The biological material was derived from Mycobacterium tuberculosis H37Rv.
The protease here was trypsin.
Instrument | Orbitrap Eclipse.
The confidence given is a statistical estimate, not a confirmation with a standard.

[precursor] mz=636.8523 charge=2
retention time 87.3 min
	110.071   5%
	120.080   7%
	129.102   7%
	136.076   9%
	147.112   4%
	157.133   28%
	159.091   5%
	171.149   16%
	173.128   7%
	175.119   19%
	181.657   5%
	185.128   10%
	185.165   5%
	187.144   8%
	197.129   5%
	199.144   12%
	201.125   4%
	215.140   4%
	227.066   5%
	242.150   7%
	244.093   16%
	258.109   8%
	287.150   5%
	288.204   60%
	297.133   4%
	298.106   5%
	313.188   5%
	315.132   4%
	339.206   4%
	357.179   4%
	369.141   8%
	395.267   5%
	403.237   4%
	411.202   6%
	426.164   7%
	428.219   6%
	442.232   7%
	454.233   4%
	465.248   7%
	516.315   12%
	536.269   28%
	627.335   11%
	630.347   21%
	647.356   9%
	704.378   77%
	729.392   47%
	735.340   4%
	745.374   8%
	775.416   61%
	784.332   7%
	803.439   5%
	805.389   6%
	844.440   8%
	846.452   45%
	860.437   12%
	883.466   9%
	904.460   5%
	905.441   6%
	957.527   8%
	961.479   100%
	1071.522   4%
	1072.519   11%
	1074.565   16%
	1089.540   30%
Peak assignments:
175.119  y(1)
729.392  y(7)
860.437  y(8)
961.479  y(9)
1074.565  y(10)
199.144  b(2)
395.267  b(4)-H2O
171.149  a(2)
Proposed peptides:
  VVLTMPSALADR (fairly confident, 90%)
Elemental formula: C55H97N15O17S; Error: -0.6 ppm; Cleavages seen: 5 of 11; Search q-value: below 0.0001; From protein: Putative inactive phenolphthiocerol synthesis polyketide synthase type I Pks1 (pks1, P96285); Order taken from the database: P6-D11
Likely interfering peptide: ALQDAAGMLDIR, charge 2, m/z 637.33; its peaks: b(2) 185.128, y(2) 288.204, b(3) 313.188, y(4) 516.315, y(5) 647.356, y(6) 704.378, y(7) 775.416, y(8) 846.452, y(10) 1089.540